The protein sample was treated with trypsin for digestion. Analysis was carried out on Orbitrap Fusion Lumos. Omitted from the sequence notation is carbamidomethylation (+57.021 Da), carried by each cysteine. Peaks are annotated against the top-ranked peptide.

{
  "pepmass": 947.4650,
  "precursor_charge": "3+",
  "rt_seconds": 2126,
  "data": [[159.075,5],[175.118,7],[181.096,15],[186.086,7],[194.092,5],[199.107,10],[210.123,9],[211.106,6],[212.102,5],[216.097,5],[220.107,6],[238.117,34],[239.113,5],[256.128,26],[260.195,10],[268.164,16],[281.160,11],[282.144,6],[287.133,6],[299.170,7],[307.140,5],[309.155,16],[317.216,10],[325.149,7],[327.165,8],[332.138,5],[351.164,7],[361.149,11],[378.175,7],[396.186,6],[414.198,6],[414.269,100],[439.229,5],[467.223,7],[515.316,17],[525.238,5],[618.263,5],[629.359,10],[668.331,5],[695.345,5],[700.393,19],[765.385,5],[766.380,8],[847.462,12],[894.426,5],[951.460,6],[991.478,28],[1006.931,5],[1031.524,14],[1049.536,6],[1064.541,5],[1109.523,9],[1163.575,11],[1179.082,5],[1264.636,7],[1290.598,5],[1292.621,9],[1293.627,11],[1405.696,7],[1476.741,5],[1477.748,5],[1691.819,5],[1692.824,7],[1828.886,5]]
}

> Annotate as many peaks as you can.
260.195 (y2 +LK), 317.216 (y3 +G), 414.269 (y4 +P), 515.316 (y5 +T), 629.359 (y6 +N), 700.393 (y7 +A), 847.462 (y8 +F), 1049.536 (y9 +W[Oxidation]), 1163.575 (y10 +N), 1292.621 (y11 +E), 1405.696 (y12 +L), 1476.741 (y13 +A), 1691.819 (y15 +SQ), 1828.886 (y16 +H), 256.128 (b3 +GPT), 327.165 (b4 +A), 414.198 (b5 +S), 1031.524 (y9-H2O), 238.117 (b3-H2O), 309.155 (b4-H2O), 396.186 (b5-H2O), 467.223 (b6-H2O), 765.385 (b9-H2O), 894.426 (b11-NH3), 299.170 (a4), 159.075 (int AS), 181.096 (int PT-H2O), 186.086 (int GQ), 199.107 (int PT), 216.097 (int SQ), 239.113 (int TH), 268.164 (int PGL), 287.133 (int SQA), 1293.627 (y11 isotope), 1477.748 (y13 isotope), 1692.824 (y15 isotope)

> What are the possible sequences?
GPTASAGQLGATHSQALENW[Oxidation]FANTPGLK
Match confidence: 0.90
Alternative assignments: nothing close

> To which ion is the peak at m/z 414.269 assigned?
m/z 414.269, ion y4, the last 4 residues (PGLK), charge 1+.

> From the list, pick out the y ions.
y2, y3, y4, y5, y6, y7, y8, y9, y10, y11, y12, y13, y15 and y16.

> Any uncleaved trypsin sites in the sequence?
No missed cleavages.